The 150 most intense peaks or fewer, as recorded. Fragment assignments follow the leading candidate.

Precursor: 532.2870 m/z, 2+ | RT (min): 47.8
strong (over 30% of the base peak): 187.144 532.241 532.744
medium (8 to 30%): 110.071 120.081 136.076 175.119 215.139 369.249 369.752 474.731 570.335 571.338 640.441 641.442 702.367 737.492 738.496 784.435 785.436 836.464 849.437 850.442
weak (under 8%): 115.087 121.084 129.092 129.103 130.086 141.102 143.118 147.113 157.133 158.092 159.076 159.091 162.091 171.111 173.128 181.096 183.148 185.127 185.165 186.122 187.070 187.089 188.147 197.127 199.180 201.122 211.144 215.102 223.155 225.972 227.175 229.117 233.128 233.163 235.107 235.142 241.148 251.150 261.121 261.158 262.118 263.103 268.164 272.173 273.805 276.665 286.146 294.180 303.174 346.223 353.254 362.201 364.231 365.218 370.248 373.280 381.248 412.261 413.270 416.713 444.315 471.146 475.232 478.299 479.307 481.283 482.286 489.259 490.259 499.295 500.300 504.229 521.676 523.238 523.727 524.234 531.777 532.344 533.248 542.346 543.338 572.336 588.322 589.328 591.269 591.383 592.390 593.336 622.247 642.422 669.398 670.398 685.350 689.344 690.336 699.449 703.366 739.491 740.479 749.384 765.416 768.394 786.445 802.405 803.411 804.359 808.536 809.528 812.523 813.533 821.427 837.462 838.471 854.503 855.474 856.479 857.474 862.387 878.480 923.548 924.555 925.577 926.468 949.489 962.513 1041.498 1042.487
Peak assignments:
175.119 → y1
303.174 → y2
489.259 → y3
588.322 → y4
702.367 → y5
849.437 → y6
962.513 → y7
215.139 → b2
362.201 → b3
158.092 → y1-NH3
286.146 → y2-NH3
685.350 → y5-NH3
416.713 → y6-NH3²⁺
197.127 → b2-H2O
187.144 → a2
120.081 → imm. F
159.091 → imm. W
121.084 → imm. F isotope
188.147 → a2 isotope
490.259 → y3 isotope
589.328 → y4 isotope
703.366 → y5 isotope
850.442 → y6 isotope
Call: TLFNVWQR (confidence 99%)
Modified residues: none
Chemical formula: C50H74N14O12
Share of listed intensity explained: 19%
Backbone bonds with an ion: 7 of 7
Observed mass: 1062.559 Da
Stretches of unproven order: none
Likely co-fragmented peptide: RGVVSAVDAPPVALLK [z=3] - y1 147.113, y3 373.280, y4 444.315, b5 499.295, b6 570.335, y6 640.441, y7 737.492, b8 784.435

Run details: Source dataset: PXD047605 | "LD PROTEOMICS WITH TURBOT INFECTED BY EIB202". Organism(s): Scophthalmus maximus. Conditions of this sample: material: liver lipid droplets; time: 48 hours post-injection; treatment: PBS injection (control). The protein sample was treated with trypsin for digestion. Acquisition details: instrument Q Exactive HF, fragmentation HCD.